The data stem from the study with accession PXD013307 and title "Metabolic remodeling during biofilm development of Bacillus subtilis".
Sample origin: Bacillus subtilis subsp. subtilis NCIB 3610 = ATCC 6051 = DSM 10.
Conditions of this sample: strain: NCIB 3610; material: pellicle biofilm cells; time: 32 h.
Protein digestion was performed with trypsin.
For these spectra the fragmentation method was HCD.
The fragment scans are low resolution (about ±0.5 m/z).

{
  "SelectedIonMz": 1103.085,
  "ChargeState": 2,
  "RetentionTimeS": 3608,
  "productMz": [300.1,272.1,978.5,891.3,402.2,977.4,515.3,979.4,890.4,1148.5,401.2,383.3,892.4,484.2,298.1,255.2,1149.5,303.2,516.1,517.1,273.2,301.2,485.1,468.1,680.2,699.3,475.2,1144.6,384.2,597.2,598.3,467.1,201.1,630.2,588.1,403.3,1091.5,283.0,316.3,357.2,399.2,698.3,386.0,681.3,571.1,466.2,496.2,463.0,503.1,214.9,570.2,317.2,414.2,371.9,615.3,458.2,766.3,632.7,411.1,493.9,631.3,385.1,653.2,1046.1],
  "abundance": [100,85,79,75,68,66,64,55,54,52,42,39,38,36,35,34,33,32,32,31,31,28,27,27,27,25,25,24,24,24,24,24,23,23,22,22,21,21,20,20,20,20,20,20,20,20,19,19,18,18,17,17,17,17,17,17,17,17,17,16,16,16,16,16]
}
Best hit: WLTTLTLDNGLSPYDIVQR, 0.99
Modified residues: none; Chemical formula: C100H157N25O31; Theoretical neutral mass: 2204.1477 Da; Intensity explained: 32%; Bond coverage: 9 of 18; Protein match: Putative pyridoxal phosphate-dependent aminotransferase EpsN (epsN, Q795J3)
Fragment annotation:
272.1 → a2
300.1 → b2
303.2 → y2
401.2 → b3
402.2 → y3
403.3 → y3 M+1
484.2 → b4-H2O
515.3 → y4
615.3 → b5
630.2 → y5
698.3 → b6-H2O
890.4 → y7
977.4 → y8